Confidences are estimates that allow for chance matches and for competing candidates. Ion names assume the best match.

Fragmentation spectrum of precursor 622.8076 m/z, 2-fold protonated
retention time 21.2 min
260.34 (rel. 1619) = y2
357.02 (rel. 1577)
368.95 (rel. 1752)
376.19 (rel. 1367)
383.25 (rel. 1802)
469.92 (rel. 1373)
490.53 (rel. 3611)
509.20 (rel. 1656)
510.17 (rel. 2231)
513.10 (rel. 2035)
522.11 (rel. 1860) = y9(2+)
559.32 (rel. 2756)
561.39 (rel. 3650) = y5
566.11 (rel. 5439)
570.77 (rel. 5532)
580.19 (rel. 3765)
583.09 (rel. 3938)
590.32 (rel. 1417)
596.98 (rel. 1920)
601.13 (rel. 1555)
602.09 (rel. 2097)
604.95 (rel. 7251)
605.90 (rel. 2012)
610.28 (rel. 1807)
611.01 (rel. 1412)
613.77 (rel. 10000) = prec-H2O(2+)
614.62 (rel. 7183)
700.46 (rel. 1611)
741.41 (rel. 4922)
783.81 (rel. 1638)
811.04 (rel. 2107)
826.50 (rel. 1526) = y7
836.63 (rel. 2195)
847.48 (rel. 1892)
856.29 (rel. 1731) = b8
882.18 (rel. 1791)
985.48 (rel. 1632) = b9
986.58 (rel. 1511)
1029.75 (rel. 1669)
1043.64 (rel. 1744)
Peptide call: MASEQHTAELK
Certainty: 90%
Chemical formula: C51H85N15O19S
Precursor error: +11.2 ppm
Explained intensity: 20%
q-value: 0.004

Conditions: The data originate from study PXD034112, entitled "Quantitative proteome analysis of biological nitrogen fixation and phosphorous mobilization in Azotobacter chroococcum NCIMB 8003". Conditions of this sample: organism: Azotobacter chroococcum; strain: NCIMB 8003; material: cells. Enzyme used for proteolysis: trypsin. These are CID spectra acquired on Orbitrap Fusion. Fragment tolerance: 0.5 m/z.